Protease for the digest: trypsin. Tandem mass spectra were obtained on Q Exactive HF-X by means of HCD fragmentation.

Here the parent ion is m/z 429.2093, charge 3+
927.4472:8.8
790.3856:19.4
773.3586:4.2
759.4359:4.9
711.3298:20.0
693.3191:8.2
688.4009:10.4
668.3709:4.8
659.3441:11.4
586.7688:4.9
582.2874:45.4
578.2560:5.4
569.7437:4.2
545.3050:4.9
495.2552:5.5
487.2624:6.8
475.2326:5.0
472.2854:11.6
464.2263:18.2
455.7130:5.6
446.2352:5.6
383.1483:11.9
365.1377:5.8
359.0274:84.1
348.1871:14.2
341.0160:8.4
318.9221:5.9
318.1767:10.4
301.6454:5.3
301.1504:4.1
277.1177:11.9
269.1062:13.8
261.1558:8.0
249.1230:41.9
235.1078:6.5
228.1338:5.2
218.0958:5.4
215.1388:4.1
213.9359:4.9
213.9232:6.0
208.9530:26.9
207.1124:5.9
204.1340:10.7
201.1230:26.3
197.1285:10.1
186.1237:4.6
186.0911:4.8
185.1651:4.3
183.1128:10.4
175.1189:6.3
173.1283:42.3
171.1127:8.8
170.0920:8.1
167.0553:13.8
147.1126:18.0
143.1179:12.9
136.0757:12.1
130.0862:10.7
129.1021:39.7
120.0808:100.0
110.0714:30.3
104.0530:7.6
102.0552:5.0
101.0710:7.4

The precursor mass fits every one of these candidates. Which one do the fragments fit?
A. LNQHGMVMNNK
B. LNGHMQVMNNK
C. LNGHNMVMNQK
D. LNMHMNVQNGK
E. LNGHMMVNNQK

LNMHMNVQNGK (D). b and y ions that find a matching peak: 4 for A, 4 for B, 3 for C, 11 for D and 3 for E.

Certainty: 0.99
Peak annotations:
147.1126	y1
204.1340	y2
318.1767	y3
446.2352	y4
545.3050	y5
659.3441	y6
790.3856	y7
927.4472	y8
464.2263	y8++
586.7688	y10++
228.1338	b2
129.1021	y1-H2O
130.0862	y1-NH3
186.1237	y2-H2O
301.1504	y3-NH3
773.3586	y7-NH3
455.7130	y8-NH3++
578.2560	y10-NH3++
383.1483	internal-NMH
101.0710	immonium Q
104.0530	immonium M
110.0714	immonium H